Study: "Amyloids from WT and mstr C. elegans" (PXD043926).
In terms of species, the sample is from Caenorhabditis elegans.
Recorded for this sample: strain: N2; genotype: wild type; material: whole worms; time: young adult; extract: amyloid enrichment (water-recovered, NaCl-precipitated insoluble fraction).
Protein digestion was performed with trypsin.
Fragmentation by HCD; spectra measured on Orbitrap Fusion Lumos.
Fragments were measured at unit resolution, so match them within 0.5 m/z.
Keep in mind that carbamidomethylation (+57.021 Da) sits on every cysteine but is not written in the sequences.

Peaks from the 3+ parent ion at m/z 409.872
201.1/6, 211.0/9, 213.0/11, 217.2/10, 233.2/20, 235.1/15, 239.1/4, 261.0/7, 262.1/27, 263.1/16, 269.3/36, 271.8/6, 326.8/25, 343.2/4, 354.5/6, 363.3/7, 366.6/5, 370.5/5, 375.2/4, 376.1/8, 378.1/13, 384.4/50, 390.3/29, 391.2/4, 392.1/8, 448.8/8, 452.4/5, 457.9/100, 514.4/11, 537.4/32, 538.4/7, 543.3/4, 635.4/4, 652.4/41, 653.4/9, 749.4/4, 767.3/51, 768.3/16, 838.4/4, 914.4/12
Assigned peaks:
- 262.1: y2 +SR
- 390.3: y3 +K
- 537.4: y4 +F
- 269.3: y4^2+
- 652.4: y5 +D
- 326.8: y5^2+
- 767.3: y6 +D
- 384.4: y6^2+
- 914.4: y7 +F
- 457.9: y7^2+
- 514.4: y8^2+ +L
- 343.2: y8^3+
- 201.1: b2 +EA
- 838.4: b7
- 635.4: y5-17
- 749.4: y6-18
- 375.2: y6-18^2+
- 448.8: y7-18^2+
- 391.2: y3 13C
- 538.4: y4 13C
- 653.4: y5 13C
- 768.3: y6 13C
Proposed peptides:
- EALFDDFKSR - high
Modifications: none; Elemental formula: C55H82N14O18; Intensity explained: 75%; Bonds covered: 7 of 9; From protein: Monoglyceride lipase faah-4 (faah-4, Q9U217); Position in protein: 52-61; Organism: Caenorhabditis elegans; Precursor neutral mass: 1226.594 Da